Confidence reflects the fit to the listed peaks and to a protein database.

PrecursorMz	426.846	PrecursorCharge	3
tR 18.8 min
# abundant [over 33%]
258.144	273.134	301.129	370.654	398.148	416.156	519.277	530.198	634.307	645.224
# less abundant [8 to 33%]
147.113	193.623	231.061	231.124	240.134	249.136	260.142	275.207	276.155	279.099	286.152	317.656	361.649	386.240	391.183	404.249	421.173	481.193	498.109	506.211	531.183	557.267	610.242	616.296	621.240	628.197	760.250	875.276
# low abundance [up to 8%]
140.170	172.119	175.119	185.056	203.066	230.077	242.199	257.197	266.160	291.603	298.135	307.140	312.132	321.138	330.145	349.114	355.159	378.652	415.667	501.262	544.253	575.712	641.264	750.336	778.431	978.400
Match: HYDNDDDEKK
Certainty: 0.98
Theoretical neutral mass: 1277.5160 Da
Matched intensity: 65%
Measured neutral mass: 1277.516 Da
Order not fixed by the main ion series: H1-Y2
Fragment annotation: {"y1": 147.113, "y3-18^2": 193.623, "int DD-28": 203.066, "int DN": 230.077, "int DD": 231.061, "int EK-18": 240.134, "y2-18": 257.197, "int EK": 258.144, "y4^2": 260.142, "a2": 273.134, "y2": 275.207, "int YD": 279.099, "b2": 301.129, "y5^2": 317.656, "y3-18": 386.240, "b3-18": 398.148, "y3": 404.249, "b3": 416.156, "p-17^3": 421.173, "y8-17^2": 481.193, "y4-18": 501.262, "y4": 519.277, "b4": 530.198, "y5-18": 616.296, "b5-17": 628.197, "y5": 634.307, "b5": 645.224, "b6": 760.250, "b7": 875.276, "y8": 978.400}

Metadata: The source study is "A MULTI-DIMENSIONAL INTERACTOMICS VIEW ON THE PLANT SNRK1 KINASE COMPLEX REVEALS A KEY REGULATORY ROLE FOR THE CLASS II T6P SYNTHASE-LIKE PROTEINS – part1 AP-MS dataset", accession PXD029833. The sample analysed here came from Arabidopsis thaliana. Proteolytic enzyme: trypsin.